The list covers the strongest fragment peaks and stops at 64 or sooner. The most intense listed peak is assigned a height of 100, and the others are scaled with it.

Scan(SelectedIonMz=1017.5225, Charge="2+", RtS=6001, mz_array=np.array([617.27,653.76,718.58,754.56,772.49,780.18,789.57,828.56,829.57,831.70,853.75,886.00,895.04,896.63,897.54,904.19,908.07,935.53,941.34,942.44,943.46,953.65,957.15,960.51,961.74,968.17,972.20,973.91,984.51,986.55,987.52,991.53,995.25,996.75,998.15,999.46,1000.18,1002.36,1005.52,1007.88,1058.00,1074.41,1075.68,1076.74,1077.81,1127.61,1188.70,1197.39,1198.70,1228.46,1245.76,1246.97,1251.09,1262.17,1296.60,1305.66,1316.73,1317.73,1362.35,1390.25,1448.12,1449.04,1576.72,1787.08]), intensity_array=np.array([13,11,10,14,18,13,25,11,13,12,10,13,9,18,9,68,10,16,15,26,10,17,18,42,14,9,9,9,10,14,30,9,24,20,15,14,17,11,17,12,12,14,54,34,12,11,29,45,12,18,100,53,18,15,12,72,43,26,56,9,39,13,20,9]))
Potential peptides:
* NLTEEMAGLDETIAK(cam)LTK (65%)
* something unlisted (35%)
Neutral mass: 2033.030 Da
Peak assignments:
1245.76,y11
904.19,y16(2+)
1075.68,y9
1316.73,y12
960.51,y8
1448.12,y13
1076.74,y9+i
1188.70,y10
1317.73,y12+i
942.44,b9-17
789.57,b7
1576.72,y14
772.49,b7-17
941.34,b9-18
1074.41,b10
1449.04,y13+i
617.27,y5
831.70,y7
718.58,b6
943.46,b9-17+i
853.75,y15(2+)
1787.08,b16

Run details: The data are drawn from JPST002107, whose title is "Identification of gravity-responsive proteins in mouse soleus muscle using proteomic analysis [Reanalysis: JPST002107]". This one is from Mus musculus. Soleus muscle proteins, apparently split into soluble and insoluble fractions, tryptic digestion, LC-MS/MS data-dependent acquisition on LTQ Orbitrap Elite; Mascot search against UniProt, 1% FDR; label-free quantification in Progenesis. Protease used: trypsin. These are CID spectra acquired on LTQ Orbitrap Elite. Fragment m/z values are accurate only to about 0.5.